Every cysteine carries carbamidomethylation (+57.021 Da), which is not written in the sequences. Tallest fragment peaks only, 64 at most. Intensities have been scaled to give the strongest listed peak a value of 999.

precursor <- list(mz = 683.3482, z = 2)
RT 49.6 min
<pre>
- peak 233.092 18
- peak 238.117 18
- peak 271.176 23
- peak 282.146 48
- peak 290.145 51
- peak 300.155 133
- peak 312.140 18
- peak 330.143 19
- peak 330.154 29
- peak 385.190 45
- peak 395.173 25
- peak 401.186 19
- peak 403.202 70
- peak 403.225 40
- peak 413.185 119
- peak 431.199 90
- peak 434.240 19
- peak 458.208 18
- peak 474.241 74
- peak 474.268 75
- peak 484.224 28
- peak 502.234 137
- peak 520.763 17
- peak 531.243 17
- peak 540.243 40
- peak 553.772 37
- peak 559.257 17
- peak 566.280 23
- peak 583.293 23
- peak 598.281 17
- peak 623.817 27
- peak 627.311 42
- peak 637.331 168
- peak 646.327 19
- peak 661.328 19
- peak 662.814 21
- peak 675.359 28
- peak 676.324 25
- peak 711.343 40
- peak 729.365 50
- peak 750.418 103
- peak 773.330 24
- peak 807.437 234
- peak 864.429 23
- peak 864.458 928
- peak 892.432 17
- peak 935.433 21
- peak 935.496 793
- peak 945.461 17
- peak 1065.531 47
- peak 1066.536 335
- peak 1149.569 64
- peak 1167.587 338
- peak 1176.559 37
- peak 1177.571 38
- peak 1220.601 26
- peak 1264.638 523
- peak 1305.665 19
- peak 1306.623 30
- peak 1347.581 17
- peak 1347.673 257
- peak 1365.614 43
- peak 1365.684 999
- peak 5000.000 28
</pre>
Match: TPTMAGGLYAIDR
Posterior probability: 99%
Close rivals: nothing close
Formula: C59H96N16O19S
Theoretical neutral mass: 1364.6758 Da
Measured neutral mass: 1364.682 Da
Order not fixed by the main ion series: D12-R13
Fragment annotation: b3-H2O at 282.15, y2 at 290.15, b3 at 300.16, internal PTMA at 401.19, a4 at 403.20, y3 at 403.23, b4-H2O at 413.19, b4 at 431.20, internal PTMAG at 458.21, a5 at 474.24, y4 at 474.27, b5-H2O at 484.22, b5 at 502.23, b6 at 559.26, y12-H2O++ at 623.82, y5 at 637.33, b8-H2O at 711.34, b8 at 729.37, y6 at 750.42, y7 at 807.44, a9 at 864.43, y8 at 864.46, b9 at 892.43, y9 at 935.50, b10-H2O at 945.46, y10 at 1066.54, y11-H2O at 1149.57, y11 at 1167.59, y12 at 1264.64, parent at 1365.68

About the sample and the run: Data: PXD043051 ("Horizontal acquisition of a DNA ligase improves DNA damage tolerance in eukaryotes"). The origin of the sample is Adineta vaga. Sample conditions: material: whole animal soluble protein extract. The protease used was trypsin. Tandem mass spectra were obtained on timsTOF Pro.